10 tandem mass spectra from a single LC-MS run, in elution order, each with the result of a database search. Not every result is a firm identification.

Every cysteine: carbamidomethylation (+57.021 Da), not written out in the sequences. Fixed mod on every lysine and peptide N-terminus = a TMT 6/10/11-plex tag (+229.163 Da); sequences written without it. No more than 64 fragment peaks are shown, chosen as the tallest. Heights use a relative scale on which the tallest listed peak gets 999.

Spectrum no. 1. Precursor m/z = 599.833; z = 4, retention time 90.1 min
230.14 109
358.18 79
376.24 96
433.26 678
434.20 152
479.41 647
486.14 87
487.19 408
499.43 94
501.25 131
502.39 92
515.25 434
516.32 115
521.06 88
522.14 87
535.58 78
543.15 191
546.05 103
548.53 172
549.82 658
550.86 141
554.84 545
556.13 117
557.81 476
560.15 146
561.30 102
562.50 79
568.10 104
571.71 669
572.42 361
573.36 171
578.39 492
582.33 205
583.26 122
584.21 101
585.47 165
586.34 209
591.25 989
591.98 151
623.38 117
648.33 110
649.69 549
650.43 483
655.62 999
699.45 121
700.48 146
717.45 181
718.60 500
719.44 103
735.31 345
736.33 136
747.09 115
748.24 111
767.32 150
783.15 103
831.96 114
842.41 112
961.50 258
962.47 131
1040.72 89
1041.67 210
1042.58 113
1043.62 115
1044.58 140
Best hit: AFLSSPEHVNRPINGN[+0.9840]GK (prob. 45%); AFLSSPEHVN[+0.9840]RPINGNGK (prob. 25%); AFLSSPEHVNRPIN[+0.9840]GNGK (prob. 20%)
Too few site-determining ions to place the modification firmly.
Marked peaks for the leading candidate: 358.18 -> y1-H2O; 376.24 -> y1; 433.26 -> y2; 434.20 -> y2 iso1; 479.41 -> y11³⁺; 549.82 -> b8²⁺; 554.84 -> y13³⁺; 648.33 -> b4; 649.69 -> y10²⁺; 655.62 -> b16³⁺; 717.45 -> b5-H2O; 718.60 -> y11²⁺; 735.31 -> b5; 736.33 -> b5 iso1; 783.15 -> b12²⁺ or y12²⁺; 961.50 -> b7; 962.47 -> b7 iso1

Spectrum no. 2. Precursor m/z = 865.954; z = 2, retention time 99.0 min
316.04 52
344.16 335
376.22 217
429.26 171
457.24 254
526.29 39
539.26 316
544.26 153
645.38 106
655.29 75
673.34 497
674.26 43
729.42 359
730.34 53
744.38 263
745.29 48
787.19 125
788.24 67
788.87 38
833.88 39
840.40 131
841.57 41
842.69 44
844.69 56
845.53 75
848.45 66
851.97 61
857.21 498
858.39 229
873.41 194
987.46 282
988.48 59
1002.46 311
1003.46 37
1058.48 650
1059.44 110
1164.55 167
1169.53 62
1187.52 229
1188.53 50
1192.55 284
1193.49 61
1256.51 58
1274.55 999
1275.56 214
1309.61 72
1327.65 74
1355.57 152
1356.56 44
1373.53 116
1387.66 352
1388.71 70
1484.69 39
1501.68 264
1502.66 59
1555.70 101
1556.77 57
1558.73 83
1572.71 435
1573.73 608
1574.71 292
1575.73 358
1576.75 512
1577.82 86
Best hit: NISEAEEW[+3.9949]YK (prob. 90%)
Bonds covered: 9 of 9
Marked peaks: 316.04 -> a1; 344.16 -> b1; 376.22 -> y1; 429.26 -> a2; 457.24 -> b2; 526.29 -> b3-H2O; 539.26 -> y2; 544.26 -> b3; 645.38 -> a4; 655.29 -> b4-H2O; 673.34 -> b4; 674.26 -> b4 iso1; 729.42 -> y3; 730.34 -> y3 iso1; 744.38 -> b5; 745.29 -> b5 iso1; 840.40 -> y4-H2O; 841.57 -> y4-H2O iso1; 857.21 -> precursor-H2O²⁺; 858.39 -> y4; 873.41 -> b6; 987.46 -> y5; 988.48 -> y5 iso1; 1002.46 -> b7; 1003.46 -> b7 iso1; 1058.48 -> y6; 1059.44 -> y6 iso1; 1164.55 -> a8; 1169.53 -> y7-H2O; 1187.52 -> y7; 1188.53 -> y7 iso1; 1192.55 -> b8; 1193.49 -> b8 iso1; 1256.51 -> y8-H2O; 1274.55 -> y8; 1275.56 -> y8 iso1; 1327.65 -> a9; 1355.57 -> b9; 1356.56 -> b9 iso1; 1387.66 -> y9; 1388.71 -> y9 iso1

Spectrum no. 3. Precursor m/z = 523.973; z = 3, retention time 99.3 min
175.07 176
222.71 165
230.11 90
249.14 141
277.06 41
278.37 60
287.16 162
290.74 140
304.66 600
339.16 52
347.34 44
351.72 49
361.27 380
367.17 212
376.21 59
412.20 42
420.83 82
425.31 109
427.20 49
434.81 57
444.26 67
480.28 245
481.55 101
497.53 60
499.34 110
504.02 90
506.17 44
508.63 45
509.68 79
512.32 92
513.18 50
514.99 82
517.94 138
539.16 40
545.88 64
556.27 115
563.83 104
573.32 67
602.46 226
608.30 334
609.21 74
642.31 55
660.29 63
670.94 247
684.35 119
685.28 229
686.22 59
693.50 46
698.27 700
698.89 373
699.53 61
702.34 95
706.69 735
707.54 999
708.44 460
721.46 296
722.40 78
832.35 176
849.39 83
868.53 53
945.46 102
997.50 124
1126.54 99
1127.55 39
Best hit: HLQLFEELRR (prob. 99%)
Bonds covered: 8 of 9
Marked peaks: 175.07 -> y1; 222.71 -> y3²⁺; 287.16 -> y4²⁺; 304.66 -> b3²⁺; 339.16 -> a1; 351.72 -> y5²⁺; 361.27 -> b4²⁺; 367.17 -> b1; 425.31 -> y6²⁺; 427.20 -> y3-NH3; 434.81 -> b5²⁺; 444.26 -> y3; 480.28 -> b2; 481.55 -> y7²⁺; 499.34 -> b6²⁺; 517.94 -> precursor-H2O³⁺; 545.88 -> y8²⁺; 556.27 -> y4-NH3; 563.83 -> b7²⁺; 573.32 -> y4; 602.46 -> y9²⁺; 608.30 -> b3; 609.21 -> b3 iso1; 684.35 -> y5-H2O; 685.28 -> y5-NH3; 686.22 -> y5-NH3 iso1; 698.27 -> b9²⁺; 702.34 -> y5; 721.46 -> b4; 722.40 -> b4 iso1; 832.35 -> y6-NH3; 849.39 -> y6; 868.53 -> b5; 945.46 -> y7-NH3; 997.50 -> b6; 1126.54 -> b7; 1127.55 -> b7 iso1

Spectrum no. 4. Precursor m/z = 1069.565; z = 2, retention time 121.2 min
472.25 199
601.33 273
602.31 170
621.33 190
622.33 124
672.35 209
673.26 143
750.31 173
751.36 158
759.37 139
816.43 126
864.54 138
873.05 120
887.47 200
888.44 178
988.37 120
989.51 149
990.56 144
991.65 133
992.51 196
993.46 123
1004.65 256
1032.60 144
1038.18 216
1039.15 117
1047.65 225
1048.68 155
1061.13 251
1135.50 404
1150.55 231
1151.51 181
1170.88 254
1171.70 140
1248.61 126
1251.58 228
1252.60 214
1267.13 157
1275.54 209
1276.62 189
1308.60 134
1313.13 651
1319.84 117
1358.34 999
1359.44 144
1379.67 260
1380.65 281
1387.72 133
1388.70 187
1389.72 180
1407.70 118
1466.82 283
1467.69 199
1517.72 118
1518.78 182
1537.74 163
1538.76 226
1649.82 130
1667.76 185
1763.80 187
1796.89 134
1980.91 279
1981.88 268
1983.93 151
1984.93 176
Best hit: LEEASGATSAQ[+0.9840]IEMNK (prob. 85%); LEEASGATSAQIEMN[+0.9840]K (prob. 5%)
Bonds covered: 11 of 15
Marked peaks for the leading candidate: 472.25 -> b2; 601.33 -> b3; 621.33 -> y3; 672.35 -> b4; 750.31 -> y4; 759.37 -> b5; 816.43 -> b6; 887.47 -> b7; 988.37 -> b8; 992.51 -> y6; 993.46 -> y6 iso1; 1150.55 -> y8; 1151.51 -> y8 iso1; 1251.58 -> y9; 1252.60 -> y9 iso1; 1275.54 -> b11; 1276.62 -> b11 iso1; 1379.67 -> y11; 1380.65 -> y11 iso1; 1388.70 -> b12; 1389.72 -> b12 iso1; 1466.82 -> y12; 1467.69 -> y12 iso1; 1517.72 -> b13; 1537.74 -> y13

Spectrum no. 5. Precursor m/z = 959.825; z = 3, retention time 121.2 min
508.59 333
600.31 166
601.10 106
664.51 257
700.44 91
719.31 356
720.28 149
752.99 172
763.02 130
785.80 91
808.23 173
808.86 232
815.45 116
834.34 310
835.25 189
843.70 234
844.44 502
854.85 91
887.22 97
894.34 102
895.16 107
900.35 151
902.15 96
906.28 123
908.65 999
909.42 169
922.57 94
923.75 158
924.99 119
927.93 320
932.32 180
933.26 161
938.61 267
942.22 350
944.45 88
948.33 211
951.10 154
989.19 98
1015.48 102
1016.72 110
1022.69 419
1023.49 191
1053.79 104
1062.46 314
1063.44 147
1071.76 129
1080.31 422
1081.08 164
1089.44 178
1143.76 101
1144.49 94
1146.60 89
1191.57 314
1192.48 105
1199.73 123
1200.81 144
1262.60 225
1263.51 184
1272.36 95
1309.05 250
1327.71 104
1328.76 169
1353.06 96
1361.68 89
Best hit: KLEADLAQCQAEVEN[+0.9840]SIQESR (prob. 95%)
Bonds covered: 9 of 20
Marked peaks: 508.59 -> b5²⁺; 600.31 -> b7²⁺; 664.51 -> b8²⁺; 700.44 -> b2; 719.31 -> y6; 720.28 -> y6 iso1; 834.34 -> y7; 835.25 -> y7 iso1; 844.44 -> b11²⁺; 908.65 -> b12²⁺; 1022.69 -> b14²⁺; 1062.46 -> y9; 1063.44 -> y9 iso1; 1080.31 -> b15²⁺; 1089.44 -> y19²⁺; 1191.57 -> y10; 1192.48 -> y10 iso1; 1199.73 -> b7; 1262.60 -> y11; 1263.51 -> y11 iso1; 1327.71 -> b8

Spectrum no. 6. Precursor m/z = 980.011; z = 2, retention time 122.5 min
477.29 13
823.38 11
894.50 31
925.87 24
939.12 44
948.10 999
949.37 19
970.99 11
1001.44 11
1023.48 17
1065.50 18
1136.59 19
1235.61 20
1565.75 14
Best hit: M[+15.9949]W[+31.9898]EVLESTTQTK (prob. 40%); none of these (prob. 60%)
Marked peaks: 477.29 -> y2; 823.38 -> b4; 894.50 -> y6; 1023.48 -> y7; 1065.50 -> b6; 1136.59 -> y8

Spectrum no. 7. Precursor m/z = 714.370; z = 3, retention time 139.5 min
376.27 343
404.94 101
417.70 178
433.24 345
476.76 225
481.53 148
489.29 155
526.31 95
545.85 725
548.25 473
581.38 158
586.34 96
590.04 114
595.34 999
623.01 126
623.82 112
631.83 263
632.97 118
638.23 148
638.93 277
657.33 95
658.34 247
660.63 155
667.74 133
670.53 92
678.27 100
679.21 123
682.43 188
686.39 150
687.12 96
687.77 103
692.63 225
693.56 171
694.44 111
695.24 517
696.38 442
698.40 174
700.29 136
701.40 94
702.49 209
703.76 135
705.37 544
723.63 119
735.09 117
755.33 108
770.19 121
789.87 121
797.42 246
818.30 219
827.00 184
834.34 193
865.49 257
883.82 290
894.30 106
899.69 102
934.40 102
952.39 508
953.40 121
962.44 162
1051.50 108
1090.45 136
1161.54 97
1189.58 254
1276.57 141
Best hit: ASEW[+31.9898]VQQVSGLM[+15.9949]DGK (prob. 85%); none of these (prob. 15%)
Bonds covered: 11 of 14
Marked peaks: 376.27 -> y1; 433.24 -> y2; 476.76 -> y7²⁺; 489.29 -> a3; 526.31 -> y8²⁺; 545.85 -> b7²⁺; 548.25 -> y3; 586.34 -> b8-H2O²⁺; 595.34 -> b8²⁺; 638.93 -> b9²⁺; 658.34 -> b10-H2O²⁺; 667.74 -> b10²⁺; 678.27 -> y4-NH3; 695.24 -> y4; 703.76 -> y11²⁺; 797.42 -> b12²⁺; 834.34 -> b5; 865.49 -> y6; 883.82 -> b14²⁺; 934.40 -> a6 or y7-H2O; 952.39 -> y7; 953.40 -> y7 iso1; 962.44 -> b6; 1051.50 -> y8; 1090.45 -> b7; 1189.58 -> b8; 1276.57 -> b9

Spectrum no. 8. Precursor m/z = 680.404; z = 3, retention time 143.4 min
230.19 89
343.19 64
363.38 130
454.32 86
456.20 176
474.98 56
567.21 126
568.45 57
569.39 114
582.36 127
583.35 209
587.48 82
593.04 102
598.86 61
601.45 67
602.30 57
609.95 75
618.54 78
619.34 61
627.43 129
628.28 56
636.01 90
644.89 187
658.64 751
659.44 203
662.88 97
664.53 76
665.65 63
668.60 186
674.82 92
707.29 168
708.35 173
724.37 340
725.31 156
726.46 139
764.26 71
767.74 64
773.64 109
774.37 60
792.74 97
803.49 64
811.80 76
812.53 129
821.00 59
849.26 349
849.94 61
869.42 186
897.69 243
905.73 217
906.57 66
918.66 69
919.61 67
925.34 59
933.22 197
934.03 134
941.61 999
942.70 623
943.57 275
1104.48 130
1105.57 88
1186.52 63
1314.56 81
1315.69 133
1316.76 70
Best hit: no confident match

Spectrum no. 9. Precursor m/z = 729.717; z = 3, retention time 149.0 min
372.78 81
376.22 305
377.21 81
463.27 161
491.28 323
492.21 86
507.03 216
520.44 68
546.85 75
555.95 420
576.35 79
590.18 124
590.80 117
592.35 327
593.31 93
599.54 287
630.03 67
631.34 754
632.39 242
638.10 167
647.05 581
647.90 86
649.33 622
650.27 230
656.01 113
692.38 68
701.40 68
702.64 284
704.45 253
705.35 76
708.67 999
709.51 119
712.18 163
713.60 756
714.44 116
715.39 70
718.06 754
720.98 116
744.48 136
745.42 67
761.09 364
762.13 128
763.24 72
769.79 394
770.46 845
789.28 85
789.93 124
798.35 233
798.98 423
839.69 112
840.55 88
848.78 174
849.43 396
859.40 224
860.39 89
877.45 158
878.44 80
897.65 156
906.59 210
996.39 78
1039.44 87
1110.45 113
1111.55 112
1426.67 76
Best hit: VGW[+3.9949]STM[+15.9949]QASLDLGTDK (prob. 85%); none of these (prob. 15%)
Bonds covered: 11 of 15
Marked peaks: 376.22 -> y1; 377.21 -> y1 iso1; 491.28 -> y2; 492.21 -> y2 iso1; 520.44 -> b7²⁺; 546.85 -> b8-H2O²⁺; 555.95 -> b8²⁺; 576.35 -> b3; 592.35 -> y3; 593.31 -> y3 iso1; 599.54 -> b9²⁺; 630.03 -> y10-H2O²⁺; 647.05 -> b10-H2O²⁺; 649.33 -> y4; 650.27 -> y4 iso1; 656.01 -> b10²⁺; 704.45 -> b11-H2O²⁺; 712.18 -> y11²⁺; 713.60 -> b11²⁺; 744.48 -> y5-H2O; 761.09 -> b12-H2O²⁺; 769.79 -> b12²⁺; 798.35 -> b13²⁺; 848.78 -> b14²⁺; 859.40 -> y6-H2O; 860.39 -> y6-H2O iso1; 877.45 -> y6; 878.44 -> y6 iso1; 897.65 -> b15-H2O²⁺; 906.59 -> b15²⁺; 1039.44 -> b7; 1110.45 -> b8

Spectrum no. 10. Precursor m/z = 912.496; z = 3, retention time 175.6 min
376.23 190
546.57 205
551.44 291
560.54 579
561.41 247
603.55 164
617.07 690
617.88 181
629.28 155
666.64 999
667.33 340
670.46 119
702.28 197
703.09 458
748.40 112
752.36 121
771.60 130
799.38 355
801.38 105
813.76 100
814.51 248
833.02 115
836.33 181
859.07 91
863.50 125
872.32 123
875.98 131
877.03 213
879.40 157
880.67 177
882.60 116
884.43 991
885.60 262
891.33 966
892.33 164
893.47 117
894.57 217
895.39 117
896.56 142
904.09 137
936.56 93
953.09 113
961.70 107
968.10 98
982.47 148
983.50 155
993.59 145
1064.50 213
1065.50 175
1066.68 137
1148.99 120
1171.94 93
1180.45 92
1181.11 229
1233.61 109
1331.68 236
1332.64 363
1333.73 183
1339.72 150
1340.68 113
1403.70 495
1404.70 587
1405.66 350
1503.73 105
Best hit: YQQVFSHIVPLEGQEM[+15.9949]QVK as its M+1 isotope (prob. 95%)
Bonds covered: 10 of 18
Marked peaks: 376.23 -> y1; 560.54 -> b7²⁺; 603.55 -> y3; 617.07 -> b8²⁺; 666.64 -> b9²⁺; 702.28 -> y10²⁺; 748.40 -> b4; 752.36 -> y11²⁺; 771.60 -> b11²⁺; 836.33 -> b12²⁺; 877.03 -> y13²⁺; 879.40 -> y5; 982.47 -> b6; 1064.50 -> y7; 1065.50 -> y7 iso1; 1180.45 -> b18²⁺; 1331.68 -> b9; 1403.70 -> y10

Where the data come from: Species sampled: Mus musculus. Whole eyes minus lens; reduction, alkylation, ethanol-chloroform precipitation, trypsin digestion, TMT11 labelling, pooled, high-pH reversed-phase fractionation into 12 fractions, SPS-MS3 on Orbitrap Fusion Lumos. The protein sample was treated with trypsin for digestion. Instrument: Orbitrap Fusion Lumos; fragmentation: CID. The fragment scans are low resolution (about ±0.5 m/z).